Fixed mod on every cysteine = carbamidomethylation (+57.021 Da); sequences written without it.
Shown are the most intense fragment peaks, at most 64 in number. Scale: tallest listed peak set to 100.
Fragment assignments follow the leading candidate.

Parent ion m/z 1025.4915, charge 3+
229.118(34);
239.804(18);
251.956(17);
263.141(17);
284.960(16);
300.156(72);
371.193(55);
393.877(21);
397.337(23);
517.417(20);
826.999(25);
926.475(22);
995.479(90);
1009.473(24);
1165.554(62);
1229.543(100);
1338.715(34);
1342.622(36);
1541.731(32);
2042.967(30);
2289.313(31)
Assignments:
ion	m/z
y9+	995.479
y11+	1229.543
y12+	1342.622
y14+	1541.731
b2+	229.118
b3+	300.156
b4+	371.193
b10+	1009.473
y11-CH4SO+	1165.554
int(YV)	263.141
Suggested sequence: DLAAIAM[Oxidation]SYGYVYVAQISM[Oxidation]GADYNQTVK
Assignment confidence: highly likely
Competing matches: none close
Modifications: oxidation on M7 and oxidation on M19
Chemical formula: C136H208N32O45S2
Monoisotopic mass: 3073.4413 Da
Bonds covered: 8 of 27
Protein: Pyruvate:ferredoxin oxidoreductase (nifJ, B0MBA7)
Residues: 1029-1056
Measured neutral mass: 3073.453 Da
Order not shown by the fragments: D1-L2, I5-G10, Y11-V14, A15-Q16, S18-M19, G20-K28

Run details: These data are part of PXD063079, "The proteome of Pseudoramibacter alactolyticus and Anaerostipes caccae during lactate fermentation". Species in the dataset: Anaerostipes caccae and Pseudoramibacter alactolyticus. Conditions of this sample: material: cells; time: mid-exponential phase. The peptides result from digestion with trypsin. Fragmentation by HCD; spectra measured on Q Exactive.